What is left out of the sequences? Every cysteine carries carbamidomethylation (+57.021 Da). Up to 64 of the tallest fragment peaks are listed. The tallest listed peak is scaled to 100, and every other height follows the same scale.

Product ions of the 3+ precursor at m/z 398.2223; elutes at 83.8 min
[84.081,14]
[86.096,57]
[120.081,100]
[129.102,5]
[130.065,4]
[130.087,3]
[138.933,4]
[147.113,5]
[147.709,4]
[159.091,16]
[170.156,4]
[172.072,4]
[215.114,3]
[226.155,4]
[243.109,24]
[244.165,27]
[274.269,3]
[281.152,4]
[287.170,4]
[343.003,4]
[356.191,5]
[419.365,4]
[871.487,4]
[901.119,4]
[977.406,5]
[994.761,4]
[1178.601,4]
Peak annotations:
- immonium K-17, 84.081
- immonium L/I, 86.096
- immonium F, 120.081
- y1-18, 129.102
- y1-17, 130.087
- y1, 147.113
- immonium W, 159.091
- b2, 172.072
- a3, 215.114
- y2-18, 226.155
- b3, 243.109
- y2, 244.165
- b4, 356.191
Candidates, best first:
1. NGAILFFWPK, confident, 99%
Calculated monoisotopic mass: 1191.6441 Da; Backbone bonds with an ion: 5 of 9; Protein match: Alkyl hydroperoxide reductase C (ahpC, P21762); Order not shown by the fragments: N1-G2, L5-W8

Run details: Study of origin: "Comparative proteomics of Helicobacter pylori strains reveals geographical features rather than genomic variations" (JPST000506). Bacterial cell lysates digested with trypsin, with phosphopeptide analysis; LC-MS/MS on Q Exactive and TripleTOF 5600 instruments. Sample details: organism: Helicobacter pylori. Proteins were subjected to digestion with trypsin.